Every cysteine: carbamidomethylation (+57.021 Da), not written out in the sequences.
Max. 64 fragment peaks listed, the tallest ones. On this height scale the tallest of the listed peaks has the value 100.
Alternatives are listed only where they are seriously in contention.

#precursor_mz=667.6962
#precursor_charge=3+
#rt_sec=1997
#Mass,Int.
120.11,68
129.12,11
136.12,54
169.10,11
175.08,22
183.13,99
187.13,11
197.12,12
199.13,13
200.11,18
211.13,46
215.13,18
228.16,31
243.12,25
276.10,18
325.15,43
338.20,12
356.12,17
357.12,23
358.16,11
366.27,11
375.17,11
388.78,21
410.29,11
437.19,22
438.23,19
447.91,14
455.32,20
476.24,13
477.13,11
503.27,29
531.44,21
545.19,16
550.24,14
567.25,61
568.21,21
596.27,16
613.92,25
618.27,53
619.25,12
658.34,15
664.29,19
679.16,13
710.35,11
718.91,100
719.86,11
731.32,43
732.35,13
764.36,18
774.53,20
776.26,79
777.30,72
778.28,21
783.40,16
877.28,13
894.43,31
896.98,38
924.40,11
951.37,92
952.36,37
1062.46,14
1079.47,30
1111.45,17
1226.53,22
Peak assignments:
m/z 679.16: y(6)
m/z 776.26: y(7) +P
m/z 388.78: y(7)^2
m/z 243.12: b(2) +EL
m/z 356.12: b(3) +I
m/z 455.32: b(4) +V
m/z 228.16: b(4)^2
m/z 764.36: b(7) +IPV
m/z 129.12: y(1)-H2O
m/z 200.11: y(2)-H2O
m/z 338.20: b(3)-H2O
m/z 437.19: b(4)-H2O
m/z 215.13: a(2)
m/z 136.12: imm. Y
Suggested sequence: ELIVIPVYANLPSDMQAK
ID confidence: 0.90
Modifications: none | Calculated mass: 2000.0652 Da | Matched intensity: 21% | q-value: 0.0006 | Protein match: RNA helicase (l(2)37Cb, Q9VIZ3) | Protein's organism: Drosophila melanogaster | Observed mass: 2000.067 Da | Stretches of unproven order: E1-L2, I5-V7, Y8-L11, S13-K18

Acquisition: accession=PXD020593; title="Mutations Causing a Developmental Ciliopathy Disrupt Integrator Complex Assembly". Species in the dataset: Drosophila melanogaster and Homo sapiens. Sample details: strain: S2. Protein cleavage by trypsin. Source instrument: Orbitrap Fusion. Fragment masses are of low resolution, good to about 0.5 m/z.